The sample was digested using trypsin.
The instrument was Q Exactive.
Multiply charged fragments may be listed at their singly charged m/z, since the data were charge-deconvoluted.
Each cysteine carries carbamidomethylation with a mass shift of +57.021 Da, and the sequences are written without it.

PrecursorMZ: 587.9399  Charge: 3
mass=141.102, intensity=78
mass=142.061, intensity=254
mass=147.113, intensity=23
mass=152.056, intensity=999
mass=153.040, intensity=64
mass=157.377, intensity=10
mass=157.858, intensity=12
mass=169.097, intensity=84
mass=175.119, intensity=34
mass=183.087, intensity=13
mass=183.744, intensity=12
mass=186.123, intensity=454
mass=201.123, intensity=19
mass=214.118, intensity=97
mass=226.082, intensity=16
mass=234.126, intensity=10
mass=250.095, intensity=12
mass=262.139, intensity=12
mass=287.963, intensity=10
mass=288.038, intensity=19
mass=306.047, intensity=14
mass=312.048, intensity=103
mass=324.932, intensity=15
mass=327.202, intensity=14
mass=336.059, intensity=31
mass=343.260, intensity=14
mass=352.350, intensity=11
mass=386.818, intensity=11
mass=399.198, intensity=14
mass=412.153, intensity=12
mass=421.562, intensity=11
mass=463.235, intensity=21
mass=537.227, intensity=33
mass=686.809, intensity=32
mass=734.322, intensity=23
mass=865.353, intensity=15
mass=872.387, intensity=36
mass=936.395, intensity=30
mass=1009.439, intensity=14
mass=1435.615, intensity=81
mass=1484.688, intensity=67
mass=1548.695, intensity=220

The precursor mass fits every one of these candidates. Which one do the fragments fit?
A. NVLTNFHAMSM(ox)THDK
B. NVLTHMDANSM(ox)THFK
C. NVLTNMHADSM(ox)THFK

Option A. Series b and y, matched ions: 10 for A, 5 for B and 5 for C.

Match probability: 85%
Alternatives: NVLTNFHAM(ox)SMTHDK - 10%
Peak identities, taking the likeliest candidate:
* 147.113 = y1
* 186.123 = a2
* 214.118 = b2
* 262.139 = y2
* 327.202 = b3
* 399.198 = y3
* 537.227 = y9++
* 865.353 = y7
* 872.387 = y8-CH4SO
* 936.395 = y8
* 1435.615 = y12
* 1484.688 = y13-CH4SO
* 1548.695 = y13